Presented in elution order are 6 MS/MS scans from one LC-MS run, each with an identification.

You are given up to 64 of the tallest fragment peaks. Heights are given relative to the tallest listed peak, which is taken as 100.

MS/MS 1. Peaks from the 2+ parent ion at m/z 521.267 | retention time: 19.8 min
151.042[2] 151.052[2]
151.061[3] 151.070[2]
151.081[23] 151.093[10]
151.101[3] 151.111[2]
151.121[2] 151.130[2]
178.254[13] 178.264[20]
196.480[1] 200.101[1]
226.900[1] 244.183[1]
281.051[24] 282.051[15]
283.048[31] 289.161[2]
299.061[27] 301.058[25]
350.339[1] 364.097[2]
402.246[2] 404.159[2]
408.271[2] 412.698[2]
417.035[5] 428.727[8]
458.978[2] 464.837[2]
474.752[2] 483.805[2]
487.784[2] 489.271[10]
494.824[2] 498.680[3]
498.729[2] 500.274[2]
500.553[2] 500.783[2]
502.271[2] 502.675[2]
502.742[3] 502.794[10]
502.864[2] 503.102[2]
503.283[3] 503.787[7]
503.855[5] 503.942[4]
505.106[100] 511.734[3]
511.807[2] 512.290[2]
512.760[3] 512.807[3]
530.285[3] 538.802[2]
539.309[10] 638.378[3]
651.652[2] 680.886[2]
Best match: NAAM[Oxidation]VHINR
Certainty: fairly high
Share of listed intensity explained: 9%
Precursor neutral mass: 1040.519 Da
Fragment assignments: 289.161 is y2, 402.246 is y3, 539.309 is y4, 638.378 is y5, 428.727 is y7 2+, 404.159 is b4, 489.271 is p-CH4SO 2+, 512.760 is p-NH3 2+

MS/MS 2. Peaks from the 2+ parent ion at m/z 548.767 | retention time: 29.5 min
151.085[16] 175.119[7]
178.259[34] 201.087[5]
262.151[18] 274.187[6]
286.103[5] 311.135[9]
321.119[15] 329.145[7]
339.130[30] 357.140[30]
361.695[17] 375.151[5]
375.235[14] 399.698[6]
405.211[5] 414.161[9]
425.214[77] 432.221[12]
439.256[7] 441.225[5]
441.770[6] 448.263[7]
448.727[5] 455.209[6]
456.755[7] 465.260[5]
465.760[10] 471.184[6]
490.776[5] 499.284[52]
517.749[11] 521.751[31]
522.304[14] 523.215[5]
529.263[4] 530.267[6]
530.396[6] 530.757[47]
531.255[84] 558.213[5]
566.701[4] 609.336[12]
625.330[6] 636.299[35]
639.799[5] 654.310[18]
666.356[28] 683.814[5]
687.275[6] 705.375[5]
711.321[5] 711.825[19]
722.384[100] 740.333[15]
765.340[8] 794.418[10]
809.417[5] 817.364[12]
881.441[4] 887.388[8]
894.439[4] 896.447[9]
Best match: EASSPSIYSR
Certainty: high
Share of listed intensity explained: 31%
Precursor neutral mass: 1095.519 Da
Fragment assignments: 175.119 is y1, 262.151 is y2, 425.214 is y3, 625.330 is y5, 722.384 is y6, 361.695 is y6 2+, 809.417 is y7, 405.211 is y7 2+, 896.447 is y8, 448.727 is y8 2+, 201.087 is b2, 375.151 is b4, 357.140 is b4-H2O, 654.310 is b7-H2O

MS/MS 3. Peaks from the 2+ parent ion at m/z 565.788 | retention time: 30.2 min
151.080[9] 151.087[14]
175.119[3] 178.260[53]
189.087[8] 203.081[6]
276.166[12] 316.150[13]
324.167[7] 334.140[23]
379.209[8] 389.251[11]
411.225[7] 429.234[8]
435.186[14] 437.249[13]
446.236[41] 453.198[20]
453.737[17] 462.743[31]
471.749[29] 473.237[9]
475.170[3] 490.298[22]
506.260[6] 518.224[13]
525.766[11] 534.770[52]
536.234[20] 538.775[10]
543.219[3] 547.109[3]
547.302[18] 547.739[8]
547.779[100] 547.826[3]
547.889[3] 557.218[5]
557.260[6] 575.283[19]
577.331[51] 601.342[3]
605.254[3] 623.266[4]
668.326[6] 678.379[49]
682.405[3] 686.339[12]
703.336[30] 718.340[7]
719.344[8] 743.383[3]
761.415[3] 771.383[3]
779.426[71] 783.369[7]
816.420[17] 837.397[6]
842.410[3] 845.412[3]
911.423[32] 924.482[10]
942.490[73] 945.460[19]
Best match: TSYTTSTITR
Certainty: high
Share of listed intensity explained: 43%
Precursor neutral mass: 1129.561 Da
Fragment assignments: 175.119 is y1, 276.166 is y2, 389.251 is y3, 490.298 is y4, 577.331 is y5, 678.379 is y6, 779.426 is y7, 942.490 is y8, 471.749 is y8 2+, 189.087 is b2, 453.198 is b4, 761.415 is y7-H2O, 924.482 is y8-H2O, 462.743 is y8-H2O 2+, 506.260 is y9-H2O 2+, 334.140 is b3-H2O, 435.186 is b4-H2O, 536.234 is b5-H2O, 623.266 is b6-H2O, 837.397 is b8-H2O
Probable second peptide in the scan: SVEIQEPSSR [z=2] - 316.150 is b3, 429.234 is b4, 446.236 is y4, 575.283 is y5, 686.339 is b6, 703.336 is y6, 816.420 is y7, 945.460 is y8

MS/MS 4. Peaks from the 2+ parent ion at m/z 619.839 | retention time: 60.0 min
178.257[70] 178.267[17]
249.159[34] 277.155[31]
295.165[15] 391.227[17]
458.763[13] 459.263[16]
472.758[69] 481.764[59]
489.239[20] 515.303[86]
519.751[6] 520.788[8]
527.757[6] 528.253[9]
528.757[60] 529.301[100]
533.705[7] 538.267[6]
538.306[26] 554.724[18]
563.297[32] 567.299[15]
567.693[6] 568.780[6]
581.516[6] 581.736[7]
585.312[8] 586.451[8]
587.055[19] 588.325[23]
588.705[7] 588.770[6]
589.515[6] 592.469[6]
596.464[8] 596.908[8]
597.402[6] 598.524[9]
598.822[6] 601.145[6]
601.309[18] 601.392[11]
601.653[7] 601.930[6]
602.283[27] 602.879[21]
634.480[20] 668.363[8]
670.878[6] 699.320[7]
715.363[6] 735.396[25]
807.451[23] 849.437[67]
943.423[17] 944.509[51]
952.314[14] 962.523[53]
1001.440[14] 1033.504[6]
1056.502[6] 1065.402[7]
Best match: LYINFRHLY
Certainty: high
Share of listed intensity explained: 46%
Precursor neutral mass: 1237.663 Da
Fragment assignments: 295.165 is y2, 588.325 is y4, 735.396 is y5, 849.437 is y6, 962.523 is y7, 481.764 is y7 2+, 563.297 is y8 2+, 277.155 is b2, 807.451 is b6, 944.509 is b7, 472.758 is b7 2+, 529.301 is b8 2+, 520.788 is b8-NH3 2+, 249.159 is a2, 538.267 is internal-YINF

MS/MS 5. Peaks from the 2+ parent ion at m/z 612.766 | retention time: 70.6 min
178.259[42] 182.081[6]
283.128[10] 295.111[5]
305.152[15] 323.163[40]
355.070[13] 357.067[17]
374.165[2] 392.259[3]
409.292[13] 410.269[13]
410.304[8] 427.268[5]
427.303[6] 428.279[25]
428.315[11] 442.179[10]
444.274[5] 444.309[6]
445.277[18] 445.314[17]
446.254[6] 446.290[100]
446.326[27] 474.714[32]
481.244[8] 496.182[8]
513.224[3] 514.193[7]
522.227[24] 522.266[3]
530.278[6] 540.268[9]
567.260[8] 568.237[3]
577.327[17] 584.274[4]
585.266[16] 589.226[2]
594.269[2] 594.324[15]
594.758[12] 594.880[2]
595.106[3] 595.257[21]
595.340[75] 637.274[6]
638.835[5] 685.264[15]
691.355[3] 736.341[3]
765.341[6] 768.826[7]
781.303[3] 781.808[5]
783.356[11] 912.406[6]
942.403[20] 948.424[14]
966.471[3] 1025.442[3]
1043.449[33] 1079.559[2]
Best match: M[Oxidation]FFGGEGSLTY
Certainty: high
Share of listed intensity explained: 16%
Precursor neutral mass: 1223.517 Da
Fragment assignments: 182.081 is y1, 283.128 is y2, 540.268 is y5, 783.356 is y8, 295.111 is b2, 442.179 is b3, 685.264 is b6, 942.403 is b9, 1043.449 is b10, 765.341 is y8-H2O, 912.406 is y9-H2O, 1025.442 is b10-H2O

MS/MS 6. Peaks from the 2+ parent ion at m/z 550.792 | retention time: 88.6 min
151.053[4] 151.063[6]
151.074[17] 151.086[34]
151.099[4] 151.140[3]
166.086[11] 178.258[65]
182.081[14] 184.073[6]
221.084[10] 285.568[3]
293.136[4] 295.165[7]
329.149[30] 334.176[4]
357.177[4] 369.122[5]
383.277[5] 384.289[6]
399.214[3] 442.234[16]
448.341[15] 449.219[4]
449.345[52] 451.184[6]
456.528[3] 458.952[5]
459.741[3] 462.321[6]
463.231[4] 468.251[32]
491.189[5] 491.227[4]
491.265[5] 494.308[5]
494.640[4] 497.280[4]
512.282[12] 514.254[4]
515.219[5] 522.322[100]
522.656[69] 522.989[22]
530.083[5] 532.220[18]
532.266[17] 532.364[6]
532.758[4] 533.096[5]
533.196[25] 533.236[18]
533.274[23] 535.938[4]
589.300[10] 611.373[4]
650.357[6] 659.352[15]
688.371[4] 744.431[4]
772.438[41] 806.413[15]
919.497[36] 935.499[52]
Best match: QVGQVFLYF
Certainty: high
Share of listed intensity explained: 20%
Precursor neutral mass: 1099.569 Da
Fragment assignments: 166.086 is y1, 329.149 is y2, 442.234 is y3, 589.300 is y4, 688.371 is y5, 512.282 is b5, 659.352 is b6, 772.438 is b7, 935.499 is b8

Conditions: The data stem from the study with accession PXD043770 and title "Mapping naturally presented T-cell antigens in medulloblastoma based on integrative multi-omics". Species sampled: Homo sapiens. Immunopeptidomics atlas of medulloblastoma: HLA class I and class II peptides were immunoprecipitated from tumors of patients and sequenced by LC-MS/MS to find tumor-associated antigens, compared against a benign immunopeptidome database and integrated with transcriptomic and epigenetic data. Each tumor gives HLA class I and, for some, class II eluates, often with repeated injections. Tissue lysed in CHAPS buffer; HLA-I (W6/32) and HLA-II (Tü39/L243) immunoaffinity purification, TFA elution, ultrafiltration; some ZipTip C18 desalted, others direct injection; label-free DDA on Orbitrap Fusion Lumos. The sample: material: brain tumor tissue; clinical group: medulloblastoma; extract: HLA class I immunoprecipitation (W6/32). Was there a digestion step? No, the peptides were measured without protease treatment. Spectra from Orbitrap Fusion Lumos, fragmentation method CID.